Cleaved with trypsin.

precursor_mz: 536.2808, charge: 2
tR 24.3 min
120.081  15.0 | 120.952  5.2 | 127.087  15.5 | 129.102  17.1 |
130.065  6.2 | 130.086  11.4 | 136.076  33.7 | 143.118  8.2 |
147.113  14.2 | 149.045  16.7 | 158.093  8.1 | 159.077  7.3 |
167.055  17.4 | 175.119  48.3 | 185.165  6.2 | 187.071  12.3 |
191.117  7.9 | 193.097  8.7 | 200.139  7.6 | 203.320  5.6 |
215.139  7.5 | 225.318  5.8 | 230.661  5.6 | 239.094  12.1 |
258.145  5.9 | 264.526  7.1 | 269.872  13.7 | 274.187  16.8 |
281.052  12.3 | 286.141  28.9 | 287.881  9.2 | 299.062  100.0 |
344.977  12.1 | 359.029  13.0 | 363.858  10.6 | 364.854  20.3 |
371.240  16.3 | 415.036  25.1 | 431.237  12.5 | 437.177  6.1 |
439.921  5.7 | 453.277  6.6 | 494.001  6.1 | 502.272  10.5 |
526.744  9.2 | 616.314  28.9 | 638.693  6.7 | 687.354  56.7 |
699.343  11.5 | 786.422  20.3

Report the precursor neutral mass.
The expression (m/z − 1.00728) × 2 evaluates to 1070.547 Da.

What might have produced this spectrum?
ADVVANAAGQR, high, 99%

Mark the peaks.
y(1)-NH3 at 158.093, a(2) at 159.077, y(1) at 175.119, b(2) at 187.071, a(3) at 258.145, b(3) at 286.141, y(4) at 431.237, y(5) at 502.272, y(6) at 616.314, y(7) at 687.354, y(8) at 786.422